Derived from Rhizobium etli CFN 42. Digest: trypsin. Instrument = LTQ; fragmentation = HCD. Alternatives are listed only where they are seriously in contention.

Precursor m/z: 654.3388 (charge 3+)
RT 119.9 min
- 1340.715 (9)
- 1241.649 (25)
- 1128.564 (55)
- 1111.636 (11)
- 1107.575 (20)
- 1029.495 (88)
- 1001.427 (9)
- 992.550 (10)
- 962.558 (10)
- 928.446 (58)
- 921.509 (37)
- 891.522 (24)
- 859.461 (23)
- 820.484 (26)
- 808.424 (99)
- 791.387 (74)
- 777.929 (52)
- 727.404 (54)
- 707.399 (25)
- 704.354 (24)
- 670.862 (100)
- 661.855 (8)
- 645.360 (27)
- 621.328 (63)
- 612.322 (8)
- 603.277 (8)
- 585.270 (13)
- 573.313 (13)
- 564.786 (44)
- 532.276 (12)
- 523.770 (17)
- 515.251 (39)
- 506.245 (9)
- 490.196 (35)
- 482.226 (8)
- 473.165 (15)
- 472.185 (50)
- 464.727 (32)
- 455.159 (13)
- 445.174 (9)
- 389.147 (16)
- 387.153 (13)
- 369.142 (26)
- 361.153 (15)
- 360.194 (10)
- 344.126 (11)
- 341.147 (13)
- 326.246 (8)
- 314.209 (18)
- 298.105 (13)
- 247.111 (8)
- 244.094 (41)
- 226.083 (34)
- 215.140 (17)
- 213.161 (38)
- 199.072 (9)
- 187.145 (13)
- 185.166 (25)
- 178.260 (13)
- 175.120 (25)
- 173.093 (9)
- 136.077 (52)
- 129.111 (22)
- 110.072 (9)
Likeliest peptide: ENYTIVIVTHSMQQAAR
Est. probability: 0.99
Modified residues: none
Elemental formula: C84H137N25O27S
Calculated monoisotopic mass: 1959.9836 Da
Error: +5.6 ppm
Intensity explained: 65%
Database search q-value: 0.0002
From protein: Phosphate import ATP-binding protein PstB (pstB, Q2KCV5)
Position in protein: 215-231
Species: Rhizobium etli
Measured neutral mass: 1959.995 Da
Order not fixed by the main ion series: E1-N2, Q13-A16
Labelled peaks:
670.862  y12 2+
1029.495  y9
791.387  y7
621.328  y11 2+
928.446  y8
1128.564  y10
727.404  y13 2+
777.929  y14 2+
136.077  imm. Y
564.786  y10 2+
244.094  b2
515.251  y9 2+
213.161  int IV
490.196  b4-H2O
226.083  b2-H2O
464.727  y8 2+
1241.649  y11
175.120  y1
185.166  int IV-CO
704.354  y6
859.461  y15 2+
314.209  int TIV
215.140  int TI
389.147  b3-H2O
573.313  y5
187.145  int TI-CO
1340.715  y12
506.245  y9-H2O 2+
110.072  imm. H
603.277  b5-H2O
612.322  y11-H2O 2+
661.855  y12-H2O 2+
326.246  int IVI